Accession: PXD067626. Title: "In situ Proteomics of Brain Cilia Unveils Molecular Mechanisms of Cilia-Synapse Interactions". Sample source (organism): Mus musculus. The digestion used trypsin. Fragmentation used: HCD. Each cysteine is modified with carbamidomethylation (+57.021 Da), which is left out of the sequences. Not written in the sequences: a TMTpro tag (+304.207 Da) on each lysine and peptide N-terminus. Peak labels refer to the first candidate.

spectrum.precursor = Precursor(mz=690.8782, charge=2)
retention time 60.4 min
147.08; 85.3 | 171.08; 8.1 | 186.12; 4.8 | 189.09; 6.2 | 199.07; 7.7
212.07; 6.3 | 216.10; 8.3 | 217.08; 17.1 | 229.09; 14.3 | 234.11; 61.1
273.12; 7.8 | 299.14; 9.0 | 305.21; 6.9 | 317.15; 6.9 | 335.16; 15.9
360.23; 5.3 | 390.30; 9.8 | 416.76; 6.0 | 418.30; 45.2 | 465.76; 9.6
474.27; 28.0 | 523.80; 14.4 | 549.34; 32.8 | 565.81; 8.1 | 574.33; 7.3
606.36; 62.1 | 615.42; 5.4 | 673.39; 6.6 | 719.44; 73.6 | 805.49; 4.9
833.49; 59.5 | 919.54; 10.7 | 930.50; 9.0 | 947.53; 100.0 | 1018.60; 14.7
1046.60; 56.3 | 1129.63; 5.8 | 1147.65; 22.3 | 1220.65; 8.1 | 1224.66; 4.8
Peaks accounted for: 147.08 y1, 234.11 y2, 335.16 y3, 418.30 b1, 549.34 b2, 606.36 b3, 719.44 b4, 833.49 b5, 947.53 b6, 1046.60 b7, 1147.65 b8, 216.10 y2-H2O, 217.08 y2-NH3, 317.15 y3-H2O, 930.50 b6-NH3, 1129.63 b8-H2O, 390.30 a1, 805.49 a5, 919.54 a6, 1018.60 a7, 171.08 internal TS-H2O, 189.09 internal TS, 229.09 internal NN, 305.21 cleaved tag
Possible identities:
#1 IMGLNNVTSQ (confident)
Modified residues: only the fixed ones
Elemental formula: C52[13C]7H102N14[15N]2O19S
Matched intensity: 84%
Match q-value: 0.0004
From protein: Rab3 GTPase-activating protein non-catalytic subunit (Rab3gap2, Q8BMG7)